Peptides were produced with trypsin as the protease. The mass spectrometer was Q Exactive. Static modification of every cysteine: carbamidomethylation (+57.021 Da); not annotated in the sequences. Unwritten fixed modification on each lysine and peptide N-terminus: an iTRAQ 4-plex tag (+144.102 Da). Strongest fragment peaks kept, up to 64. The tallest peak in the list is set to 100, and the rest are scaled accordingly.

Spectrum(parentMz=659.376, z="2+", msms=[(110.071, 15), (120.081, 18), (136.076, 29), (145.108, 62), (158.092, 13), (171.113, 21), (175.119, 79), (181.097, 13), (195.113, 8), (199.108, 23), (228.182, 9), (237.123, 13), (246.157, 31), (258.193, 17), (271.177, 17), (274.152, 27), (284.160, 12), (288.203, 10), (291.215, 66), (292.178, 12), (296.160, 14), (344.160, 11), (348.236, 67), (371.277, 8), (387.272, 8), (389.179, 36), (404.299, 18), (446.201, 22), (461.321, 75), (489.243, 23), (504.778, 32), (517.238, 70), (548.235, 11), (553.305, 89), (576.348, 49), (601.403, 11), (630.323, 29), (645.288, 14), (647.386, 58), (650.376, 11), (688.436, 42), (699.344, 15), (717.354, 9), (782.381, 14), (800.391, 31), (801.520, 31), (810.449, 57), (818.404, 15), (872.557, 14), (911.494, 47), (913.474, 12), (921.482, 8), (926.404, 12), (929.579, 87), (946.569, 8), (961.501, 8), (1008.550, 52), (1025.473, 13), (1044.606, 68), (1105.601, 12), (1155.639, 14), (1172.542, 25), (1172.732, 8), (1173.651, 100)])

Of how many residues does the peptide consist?
Length: 11 residues.

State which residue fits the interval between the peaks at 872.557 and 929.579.
The separation is 57.022, consistent with glycine (G) at residue mass 57.021.

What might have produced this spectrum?
EDGAISTIVLR (secure)

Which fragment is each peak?
145.108: whole tag | 158.092: y1-NH3 | 175.119: y1 | 246.157: a1 | 271.177: y2-NH3 | 274.152: b1 | 288.203: y2 | 387.272: y3 | 389.179: b2 | 446.201: b3 | 489.243: a4 | 517.238: b4 | 601.403: y5 | 630.323: b5 | 650.376: p-H2O^2 | 688.436: y6 | 699.344: b6-H2O | 717.354: b6 | 800.391: b7-H2O | 801.520: y7 | 818.404: b7 | 872.557: y8 | 913.474: b8-H2O | 929.579: y9 | 1044.606: y10

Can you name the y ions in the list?
y1, y2, y3, y5, y6, y7, y8, y9 and y10.